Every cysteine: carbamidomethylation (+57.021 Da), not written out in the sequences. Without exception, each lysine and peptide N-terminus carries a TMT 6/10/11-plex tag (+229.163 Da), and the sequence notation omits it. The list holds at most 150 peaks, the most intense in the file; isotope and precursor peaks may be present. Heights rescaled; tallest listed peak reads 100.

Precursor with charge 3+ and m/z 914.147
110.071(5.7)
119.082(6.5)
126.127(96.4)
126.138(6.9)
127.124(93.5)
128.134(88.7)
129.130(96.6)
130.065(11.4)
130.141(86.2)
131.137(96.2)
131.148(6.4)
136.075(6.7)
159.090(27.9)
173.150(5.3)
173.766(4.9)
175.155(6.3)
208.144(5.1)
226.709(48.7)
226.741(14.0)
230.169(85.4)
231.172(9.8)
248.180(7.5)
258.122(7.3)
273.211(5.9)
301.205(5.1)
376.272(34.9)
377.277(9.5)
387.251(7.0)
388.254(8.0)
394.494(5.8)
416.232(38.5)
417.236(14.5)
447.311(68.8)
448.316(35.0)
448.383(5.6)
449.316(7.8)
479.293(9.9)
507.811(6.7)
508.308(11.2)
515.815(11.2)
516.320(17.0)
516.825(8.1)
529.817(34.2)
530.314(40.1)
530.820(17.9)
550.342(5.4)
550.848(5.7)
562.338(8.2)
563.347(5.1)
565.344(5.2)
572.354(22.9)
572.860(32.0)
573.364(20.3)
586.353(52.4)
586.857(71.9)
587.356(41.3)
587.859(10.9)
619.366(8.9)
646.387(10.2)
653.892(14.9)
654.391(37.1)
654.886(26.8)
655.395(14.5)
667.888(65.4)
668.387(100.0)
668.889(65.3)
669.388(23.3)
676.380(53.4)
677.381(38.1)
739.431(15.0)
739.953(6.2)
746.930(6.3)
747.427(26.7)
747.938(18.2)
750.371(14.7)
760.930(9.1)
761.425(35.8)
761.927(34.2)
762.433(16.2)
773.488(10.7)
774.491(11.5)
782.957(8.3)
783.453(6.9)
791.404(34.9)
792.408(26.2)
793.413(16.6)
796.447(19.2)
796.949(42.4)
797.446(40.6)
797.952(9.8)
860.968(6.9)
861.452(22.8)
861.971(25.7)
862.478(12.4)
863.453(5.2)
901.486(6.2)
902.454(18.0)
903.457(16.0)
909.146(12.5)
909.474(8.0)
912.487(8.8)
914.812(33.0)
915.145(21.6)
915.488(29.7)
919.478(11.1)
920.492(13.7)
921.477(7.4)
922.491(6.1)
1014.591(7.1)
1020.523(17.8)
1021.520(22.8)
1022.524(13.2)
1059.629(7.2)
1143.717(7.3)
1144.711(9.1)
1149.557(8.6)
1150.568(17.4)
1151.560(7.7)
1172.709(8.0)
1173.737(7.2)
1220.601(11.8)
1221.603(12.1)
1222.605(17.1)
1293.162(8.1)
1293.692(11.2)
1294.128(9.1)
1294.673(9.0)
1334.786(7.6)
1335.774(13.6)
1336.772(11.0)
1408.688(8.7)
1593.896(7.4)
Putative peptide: ADKPSTLYWAETQDGGDAK
Confidence in the match: very strong
Other candidates: -
Mods: only the fixed ones; Molecular formula: C113[13C]12H193N26[15N]3O39; Theoretical neutral mass: 2739.4324 Da; Intensity explained: 64%; Backbone bonds with an ion: 17 of 18; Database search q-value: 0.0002; Residues whose order the peaks leave open: P4-S5
Ion assignments: 126.127 reporter, 127.124 reporter, 128.134 reporter, 129.130 reporter, 130.141 reporter, 131.137 reporter, 131.148 reporter, 136.075 Y immonium, 159.090 W immonium, 230.169 whole tag, 231.172 whole tag isotope, 273.211 a1, 301.205 b1, 376.272 y1, 377.277 y1 isotope, 387.251 b3^2, 416.232 b2, 417.236 b2 isotope, 447.311 y2, 448.316 y2 isotope, 449.316 y2 2nd isotope, 479.293 b5^2, 529.817 b6^2, 530.314 b6^2 isotope, 530.820 b6^2 2nd isotope, 562.338 y3, 563.347 y3 isotope, 586.353 b7^2, 586.857 b7^2 isotope, 587.356 b7^2 2nd isotope, 587.859 b7^2 3rd isotope, 619.366 y4, 667.888 b8^2, 668.387 b8^2 isotope, 668.889 b8^2 2nd isotope, 669.388 b8^2 3rd isotope, 676.380 y5, 677.381 y5 isotope, 760.930 b9^2, 773.488 b3, 791.404 y6, 792.408 y6 isotope, 793.413 y6 2nd isotope, 796.447 b10^2, 860.968 b11^2, 902.454 y7-17, 903.457 y7-17 isotope, 919.478 y7, 1020.523 y8, 1021.520 y8 isotope, 1022.524 y8 2nd isotope, 1149.557 y9, 1220.601 y10, 1221.603 y10 isotope, 1222.605 y10 2nd isotope, 1334.786 b8

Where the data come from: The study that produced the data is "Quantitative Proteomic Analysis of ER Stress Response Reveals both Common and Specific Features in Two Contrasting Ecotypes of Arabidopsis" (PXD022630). The analysed material came from Arabidopsis thaliana. Sample conditions: material: whole seedlings. Digestion protease: trypsin. Which instrument and fragmentation? Q Exactive and HCD.